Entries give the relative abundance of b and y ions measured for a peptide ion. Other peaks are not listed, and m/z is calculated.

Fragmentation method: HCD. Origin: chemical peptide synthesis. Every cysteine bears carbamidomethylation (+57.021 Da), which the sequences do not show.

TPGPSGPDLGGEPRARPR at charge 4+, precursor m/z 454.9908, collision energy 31
175.119	13	y1+
199.108	13	b2+
251.493	9	y6+++
256.129	4	b3+
272.172	3	y2+
332.521	8	y9+++
353.182	3	b4+
370.216	20	y10+++
376.736	29	y6++
440.214	3	b5+
440.909	14	y12+++
459.916	5	y13+++
469.768	14	y8++
488.927	5	y14+++
497.235	14	b6+
498.278	100	y9++
521.278	21	y15+++
540.285	19	y16+++
554.820	40	y10++
612.334	37	y11++
660.860	15	y12++
689.371	23	y13++
709.315	23	b8+
732.887	24	y14++

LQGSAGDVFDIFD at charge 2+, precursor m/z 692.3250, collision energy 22
134.045	3	y1+
242.150	4	b2+
281.113	100	y2+
386.203	3	b4+
394.197	5	y3+
457.241	2	b5+
509.224	4	y4+
629.289	6	b7+
656.293	7	y5+
728.357	15	b8+
755.361	3	y6+
875.426	8	b9+
990.453	57	b10+
998.447	2	y9+
1103.537	75	b11+

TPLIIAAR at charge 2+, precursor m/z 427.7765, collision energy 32
175.119	21	y1+
199.108	21	b2+
246.156	4	y2+
312.192	20	b3+
317.193	18	y3+
377.253	19	y7++
425.276	3	b4+
430.277	76	y4+
543.361	100	y5+
656.445	75	y6+
753.498	12	y7+

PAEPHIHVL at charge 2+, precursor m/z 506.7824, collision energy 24
132.102	57	y1+
169.097	28	b2+
231.170	18	y2+
298.140	52	b3+
358.216	10	y6++
368.229	17	y3+
391.701	47	b7++
422.737	8	y7++
441.235	100	b8++
458.256	4	y8++
481.313	6	y4+
532.251	5	b5+
618.372	6	y5+
645.336	14	b6+
715.425	85	y6+
782.394	25	b7+
844.468	23	y7+
915.505	11	y8+

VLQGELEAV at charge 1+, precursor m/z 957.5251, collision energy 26
341.218	35	b3+
431.250	13	y4+
527.282	60	b5+
617.314	18	y6+
640.366	60	b6+
745.373	38	y7+
769.409	100	b7+
840.446	88	b8+

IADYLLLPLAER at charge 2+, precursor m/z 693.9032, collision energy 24
175.119	2	y1+
185.128	8	b2+
300.155	16	b3+
304.162	2	y2+
375.199	2	y3+
463.219	25	b4+
576.303	38	b5+
585.336	100	y5+
689.387	39	b6+
698.420	63	y6+
802.471	16	b7+
811.504	78	y7+
924.588	28	y8+
1087.651	9	y9+
1202.678	15	y10+
1273.715	4	y11+

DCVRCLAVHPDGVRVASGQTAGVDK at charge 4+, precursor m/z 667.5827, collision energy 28
147.113	13	y1+
262.140	14	y2+
418.230	3	y4+
438.197	6	b7++
489.267	3	y5+
519.606	11	y16+++
556.260	30	b9++
565.292	18	y17+++
590.314	3	y6+
598.315	2	y18+++
672.865	15	y14++
693.339	4	b19+++
727.021	7	b20+++
730.379	5	y15++
750.700	4	b21+++
769.708	21	b22+++
778.905	100	y16++
802.730	7	b23+++
841.073	14	b24+++
847.434	11	y17++
875.386	10	b7+
974.455	35	b8+
975.475	11	b18++
1111.514	5	b9+
1154.058	4	b22++